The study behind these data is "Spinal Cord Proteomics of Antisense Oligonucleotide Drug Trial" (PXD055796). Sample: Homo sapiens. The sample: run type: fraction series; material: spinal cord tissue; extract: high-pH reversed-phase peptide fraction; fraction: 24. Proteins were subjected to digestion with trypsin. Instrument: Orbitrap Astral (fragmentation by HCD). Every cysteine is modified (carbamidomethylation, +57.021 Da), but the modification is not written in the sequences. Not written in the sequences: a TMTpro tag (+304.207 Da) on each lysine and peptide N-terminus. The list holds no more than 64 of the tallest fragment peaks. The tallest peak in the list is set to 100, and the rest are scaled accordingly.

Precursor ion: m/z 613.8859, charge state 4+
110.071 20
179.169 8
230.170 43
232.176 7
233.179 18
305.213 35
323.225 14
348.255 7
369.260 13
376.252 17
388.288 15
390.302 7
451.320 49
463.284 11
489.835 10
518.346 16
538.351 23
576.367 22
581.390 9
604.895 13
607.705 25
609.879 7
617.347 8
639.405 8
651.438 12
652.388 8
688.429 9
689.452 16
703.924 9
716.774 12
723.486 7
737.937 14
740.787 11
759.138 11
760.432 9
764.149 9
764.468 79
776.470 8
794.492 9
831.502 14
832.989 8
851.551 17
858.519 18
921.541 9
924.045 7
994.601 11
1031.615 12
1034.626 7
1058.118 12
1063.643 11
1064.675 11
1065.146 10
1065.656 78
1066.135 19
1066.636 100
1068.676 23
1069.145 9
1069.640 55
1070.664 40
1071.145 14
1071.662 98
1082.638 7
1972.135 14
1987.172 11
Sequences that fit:
1. KIQGIEEYKK (90%)
Calculated mass: 2451.5207 Da
Matched intensity: 14%
Protein match: Cytoplasmic dynein 1 light intermediate chain 1 (DYNC1LI1, Q9Y6G9)
Organism: Homo sapiens
Observed mass: 2451.514 Da
Stretches of unproven order: I2-Q3, I5-E6, Y8-K9
Peak annotations:
intact tag: 305.213
b(1)(2+): 369.260
y(1): 451.320
b(3)(2+): 489.835
b(4)(2+): 518.346
b(6)(2+): 639.405
b(7)(2+): 703.924
y(7)(2+): 737.937
b(8)-H2O(2+): 776.470
y(9)(2+): 858.519